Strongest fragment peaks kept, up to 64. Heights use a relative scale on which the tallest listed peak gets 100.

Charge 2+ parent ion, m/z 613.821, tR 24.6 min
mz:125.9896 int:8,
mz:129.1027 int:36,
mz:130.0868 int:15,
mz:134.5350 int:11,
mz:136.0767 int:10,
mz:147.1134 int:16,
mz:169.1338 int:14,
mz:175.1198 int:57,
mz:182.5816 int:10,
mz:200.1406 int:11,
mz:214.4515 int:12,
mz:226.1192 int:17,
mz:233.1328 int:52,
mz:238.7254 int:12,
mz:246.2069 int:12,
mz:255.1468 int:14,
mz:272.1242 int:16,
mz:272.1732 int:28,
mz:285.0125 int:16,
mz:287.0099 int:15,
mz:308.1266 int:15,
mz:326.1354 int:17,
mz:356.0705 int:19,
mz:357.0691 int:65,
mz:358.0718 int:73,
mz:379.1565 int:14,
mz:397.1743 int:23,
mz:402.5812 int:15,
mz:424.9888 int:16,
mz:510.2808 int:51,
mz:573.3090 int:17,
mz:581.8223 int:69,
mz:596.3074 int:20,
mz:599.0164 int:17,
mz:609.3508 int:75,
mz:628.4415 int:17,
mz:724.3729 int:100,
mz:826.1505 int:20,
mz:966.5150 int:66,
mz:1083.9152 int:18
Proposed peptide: M[Oxidation]INKDVTHPR
Confidence: very high
Not ruled out: nothing close
Theoretical neutral mass: 1225.6237 Da | Bond coverage: 6 of 9 | Precursor neutral mass: 1225.627 Da
Fragment assignments:
mz:125.9896 int:8 = ?,
mz:129.1027 int:36 = ?,
mz:130.0868 int:15 = ?,
mz:134.5350 int:11 = ?,
mz:136.0767 int:10 = ?,
mz:147.1134 int:16 = ?,
mz:169.1338 int:14 = ?,
mz:175.1198 int:57 = y1,
mz:182.5816 int:10 = ?,
mz:200.1406 int:11 = ?,
mz:214.4515 int:12 = ?,
mz:226.1192 int:17 = ?,
mz:233.1328 int:52 = a2,
mz:238.7254 int:12 = ?,
mz:246.2069 int:12 = ?,
mz:255.1468 int:14 = y2-NH3,
mz:272.1242 int:16 = ?,
mz:272.1732 int:28 = y2,
mz:285.0125 int:16 = ?,
mz:287.0099 int:15 = ?,
mz:308.1266 int:15 = ?,
mz:326.1354 int:17 = ?,
mz:356.0705 int:19 = ?,
mz:357.0691 int:65 = ?,
mz:358.0718 int:73 = ?,
mz:379.1565 int:14 = ?,
mz:397.1743 int:23 = ?,
mz:402.5812 int:15 = ?,
mz:424.9888 int:16 = ?,
mz:510.2808 int:51 = y4,
mz:573.3090 int:17 = ?,
mz:581.8223 int:69 = precursor-CH4SO^2,
mz:596.3074 int:20 = ?,
mz:599.0164 int:17 = ?,
mz:609.3508 int:75 = y5,
mz:628.4415 int:17 = ?,
mz:724.3729 int:100 = y6,
mz:826.1505 int:20 = ?,
mz:966.5150 int:66 = y8,
mz:1083.9152 int:18 = ?

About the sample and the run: Sample: Homo sapiens. Tandem mass spectra were obtained by HCD.